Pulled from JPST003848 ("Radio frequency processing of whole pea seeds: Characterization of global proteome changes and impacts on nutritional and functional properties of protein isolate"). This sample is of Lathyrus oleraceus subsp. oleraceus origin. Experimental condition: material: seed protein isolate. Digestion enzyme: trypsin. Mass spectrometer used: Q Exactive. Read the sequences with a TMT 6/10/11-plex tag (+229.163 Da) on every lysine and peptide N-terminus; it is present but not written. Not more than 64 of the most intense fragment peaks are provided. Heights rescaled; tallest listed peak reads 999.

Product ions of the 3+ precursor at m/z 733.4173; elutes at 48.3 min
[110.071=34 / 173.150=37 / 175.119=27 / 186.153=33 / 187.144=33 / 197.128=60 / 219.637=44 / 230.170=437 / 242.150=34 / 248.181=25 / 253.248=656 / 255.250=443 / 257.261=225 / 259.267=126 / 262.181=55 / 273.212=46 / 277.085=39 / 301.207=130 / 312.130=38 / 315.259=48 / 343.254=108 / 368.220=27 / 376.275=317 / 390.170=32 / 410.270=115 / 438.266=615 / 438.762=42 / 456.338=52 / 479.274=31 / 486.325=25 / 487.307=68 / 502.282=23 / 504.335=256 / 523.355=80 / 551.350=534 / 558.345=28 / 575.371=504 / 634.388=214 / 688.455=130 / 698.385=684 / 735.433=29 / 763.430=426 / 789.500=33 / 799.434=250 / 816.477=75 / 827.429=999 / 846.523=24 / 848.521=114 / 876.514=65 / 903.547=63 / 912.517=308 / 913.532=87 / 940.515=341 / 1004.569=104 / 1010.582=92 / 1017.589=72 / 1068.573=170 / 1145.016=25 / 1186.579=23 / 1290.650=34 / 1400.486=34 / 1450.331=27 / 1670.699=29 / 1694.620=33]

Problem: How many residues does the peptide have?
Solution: 16 residues.

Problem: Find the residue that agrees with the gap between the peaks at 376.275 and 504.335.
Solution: Here the gap is 128.060, a match for glutamine (Q) with its residue mass of 128.059.

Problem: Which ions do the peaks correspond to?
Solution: [(827.429, "b5"), (698.385, "b4"), (438.266, "b2"), (551.350, "b3"), (575.371, "y3"), (230.170, "tag ion"), (763.430, "b5-CH4SO"), (940.515, "b6"), (376.275, "y1"), (912.517, "a6"), (504.335, "y2"), (799.434, "a5"), (634.388, "b4-CH4SO"), (1068.573, "b7"), (688.455, "y4"), (301.207, "b1"), (410.270, "a2"), (1004.569, "b7-CH4SO"), (523.355, "a3"), (1017.589, "y8"), (487.307, "y2-NH3"), (876.514, "b6-CH4SO"), (903.547, "y7"), (273.212, "a1"), (219.637, "b2++"), (277.085, "internal M(+15.99)E"), (110.071, "imm H"), (242.150, "internal IQ"), (789.500, "y5"), (390.170, "internal IM(+15.99)E"), (558.345, "y3-NH3"), (486.325, "y2-H2O"), (846.523, "y6")]

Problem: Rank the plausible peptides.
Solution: AHIM(+15.99)EIQINGGTIAQK (almost certain, 99%)

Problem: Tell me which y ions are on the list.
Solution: y1, y2, y3, y4, y5, y6, y7 and y8.

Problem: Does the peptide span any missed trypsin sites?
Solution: No missed cleavages.

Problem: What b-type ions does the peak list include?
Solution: b1, b2, b3, b4, b5, b6 and b7.

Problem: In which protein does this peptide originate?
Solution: 60S ribosomal protein L3 (KIW84_065169, A0A9D4WFY5, Pisum sativum), residues 179 to 194.